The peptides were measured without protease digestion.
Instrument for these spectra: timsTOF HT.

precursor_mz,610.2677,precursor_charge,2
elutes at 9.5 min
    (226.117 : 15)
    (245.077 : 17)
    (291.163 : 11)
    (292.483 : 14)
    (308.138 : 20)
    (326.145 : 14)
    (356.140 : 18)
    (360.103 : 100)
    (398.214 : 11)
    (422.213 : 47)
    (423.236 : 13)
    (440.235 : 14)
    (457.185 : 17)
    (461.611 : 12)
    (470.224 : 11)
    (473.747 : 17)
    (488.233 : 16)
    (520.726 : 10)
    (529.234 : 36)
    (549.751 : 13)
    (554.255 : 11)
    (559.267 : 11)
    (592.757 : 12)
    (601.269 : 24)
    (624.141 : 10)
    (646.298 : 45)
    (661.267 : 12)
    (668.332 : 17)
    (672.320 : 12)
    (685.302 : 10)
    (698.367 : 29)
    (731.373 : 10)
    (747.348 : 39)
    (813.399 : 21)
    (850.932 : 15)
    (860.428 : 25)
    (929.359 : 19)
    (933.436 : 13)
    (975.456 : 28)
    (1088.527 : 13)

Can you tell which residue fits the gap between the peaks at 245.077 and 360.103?
With a residue mass of 115.027, aspartate (D) matches the gap of 115.026.

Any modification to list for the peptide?
Nope.

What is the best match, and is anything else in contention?
DEDLTSHMKSG, probability 0.99

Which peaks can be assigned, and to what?
245.077 b2, 291.163 y3, 308.138 int TSH-H2O, 326.145 int TSH, 356.140 int SHM, 360.103 b3, 422.213 y4, 457.185 int TSHM, 488.233 y9²⁺, 520.726 b9-NH3²⁺, 529.234 b9²⁺, 559.267 y5, 601.269 prec-H2O²⁺, 646.298 y6, 661.267 b6, 747.348 y7, 860.428 y8, 929.359 b8, 975.456 y9

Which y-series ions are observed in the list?
y3, y4, y5, y6, y7, y8 and y9.

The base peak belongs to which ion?
That peak, m/z 360.103, is b3: the first 3 residues (DED), charge 1+.